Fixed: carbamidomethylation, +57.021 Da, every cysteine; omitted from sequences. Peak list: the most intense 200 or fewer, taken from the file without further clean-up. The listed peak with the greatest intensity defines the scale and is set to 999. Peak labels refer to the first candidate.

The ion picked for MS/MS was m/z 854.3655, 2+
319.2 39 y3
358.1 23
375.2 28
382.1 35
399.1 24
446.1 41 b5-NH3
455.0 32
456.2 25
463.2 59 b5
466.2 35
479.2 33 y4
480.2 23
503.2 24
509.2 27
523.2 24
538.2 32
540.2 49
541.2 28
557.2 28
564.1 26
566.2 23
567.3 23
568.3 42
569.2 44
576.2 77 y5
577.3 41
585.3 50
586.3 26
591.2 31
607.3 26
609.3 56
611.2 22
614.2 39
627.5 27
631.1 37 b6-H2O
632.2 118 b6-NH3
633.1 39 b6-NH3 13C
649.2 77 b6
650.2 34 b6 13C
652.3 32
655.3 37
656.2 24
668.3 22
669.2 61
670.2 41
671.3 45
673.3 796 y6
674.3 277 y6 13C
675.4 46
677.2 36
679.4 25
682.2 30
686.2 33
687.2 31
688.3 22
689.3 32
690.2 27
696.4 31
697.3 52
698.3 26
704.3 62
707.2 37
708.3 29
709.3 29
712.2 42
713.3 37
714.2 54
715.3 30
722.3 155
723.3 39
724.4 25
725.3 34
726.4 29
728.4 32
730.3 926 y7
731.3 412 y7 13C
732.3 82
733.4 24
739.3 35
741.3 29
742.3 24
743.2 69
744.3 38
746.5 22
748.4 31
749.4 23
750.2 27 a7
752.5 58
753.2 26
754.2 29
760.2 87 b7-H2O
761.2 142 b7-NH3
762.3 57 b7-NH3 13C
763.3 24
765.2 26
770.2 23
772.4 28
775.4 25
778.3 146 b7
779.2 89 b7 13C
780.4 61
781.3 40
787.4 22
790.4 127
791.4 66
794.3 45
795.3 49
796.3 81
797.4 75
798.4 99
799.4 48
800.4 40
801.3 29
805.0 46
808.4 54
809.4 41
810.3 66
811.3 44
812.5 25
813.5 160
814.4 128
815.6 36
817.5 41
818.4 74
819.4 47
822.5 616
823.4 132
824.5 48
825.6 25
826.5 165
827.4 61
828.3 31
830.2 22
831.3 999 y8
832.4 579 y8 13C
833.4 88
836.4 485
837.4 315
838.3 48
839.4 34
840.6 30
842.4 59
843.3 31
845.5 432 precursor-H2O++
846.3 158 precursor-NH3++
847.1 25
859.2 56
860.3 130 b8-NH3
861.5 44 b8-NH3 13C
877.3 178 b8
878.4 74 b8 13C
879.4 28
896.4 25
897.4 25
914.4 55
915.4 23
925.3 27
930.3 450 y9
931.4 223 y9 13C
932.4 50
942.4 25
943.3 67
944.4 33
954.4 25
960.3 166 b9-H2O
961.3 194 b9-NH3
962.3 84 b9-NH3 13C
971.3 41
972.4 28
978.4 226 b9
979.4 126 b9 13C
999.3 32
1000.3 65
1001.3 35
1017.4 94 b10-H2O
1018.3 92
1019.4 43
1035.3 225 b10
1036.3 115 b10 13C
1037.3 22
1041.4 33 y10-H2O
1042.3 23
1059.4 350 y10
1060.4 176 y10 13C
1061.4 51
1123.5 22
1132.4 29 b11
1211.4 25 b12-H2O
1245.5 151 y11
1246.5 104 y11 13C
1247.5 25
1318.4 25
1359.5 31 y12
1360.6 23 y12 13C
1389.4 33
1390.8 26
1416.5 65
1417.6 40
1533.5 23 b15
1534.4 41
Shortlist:
1. M[Oxidation]GSGNWEVTGPPCGSR - near certain
Formula: C69H106N22O25S2
Calculated mass: 1706.7141 Da
Matched intensity: 54%

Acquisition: Experimental condition: run type: standard; material: synthetic tryptic peptide pool. MS2 spectra: CID, acquired on Orbitrap Fusion ETD. The fragment scans are low resolution (about ±0.5 m/z). No biological sample was used; the peptides were synthesised.